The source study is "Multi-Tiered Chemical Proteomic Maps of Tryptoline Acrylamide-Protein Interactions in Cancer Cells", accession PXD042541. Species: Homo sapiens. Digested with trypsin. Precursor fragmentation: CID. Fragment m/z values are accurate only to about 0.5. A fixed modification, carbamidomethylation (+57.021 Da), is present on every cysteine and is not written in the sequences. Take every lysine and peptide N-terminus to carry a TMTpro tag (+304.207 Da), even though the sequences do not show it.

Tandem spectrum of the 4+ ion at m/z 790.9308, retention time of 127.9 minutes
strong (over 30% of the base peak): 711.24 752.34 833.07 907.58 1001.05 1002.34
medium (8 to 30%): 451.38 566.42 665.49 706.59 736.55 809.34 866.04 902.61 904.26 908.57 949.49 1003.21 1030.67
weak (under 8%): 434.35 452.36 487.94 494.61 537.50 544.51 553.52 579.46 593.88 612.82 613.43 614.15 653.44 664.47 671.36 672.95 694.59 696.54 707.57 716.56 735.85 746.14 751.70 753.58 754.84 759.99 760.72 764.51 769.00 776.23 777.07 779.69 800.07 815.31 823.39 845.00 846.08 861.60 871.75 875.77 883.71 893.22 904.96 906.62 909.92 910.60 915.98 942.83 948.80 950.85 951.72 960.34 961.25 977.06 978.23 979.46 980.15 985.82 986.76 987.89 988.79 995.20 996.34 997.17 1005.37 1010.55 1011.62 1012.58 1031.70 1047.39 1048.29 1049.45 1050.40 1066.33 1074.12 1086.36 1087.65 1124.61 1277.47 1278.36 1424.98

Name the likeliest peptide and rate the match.
1. EVMQDYRDELKDFFAVDK | very strong

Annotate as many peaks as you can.
  451.38 y1
  452.36 y1+i
  566.42 y2
  664.47 b3
  665.49 y3
  711.24 b12^3
  736.55 y4
  752.34 y13^3
  809.34 b14^3
  833.07 b15^3
  846.08 y9^2
  866.04 b16^3
  907.58 b5
  908.57 b5+i
  910.60 y10^2
  1030.67 y6
  1031.70 y6+i

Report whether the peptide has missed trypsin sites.
The chain stayed uncut after R7 and K11, which makes 2.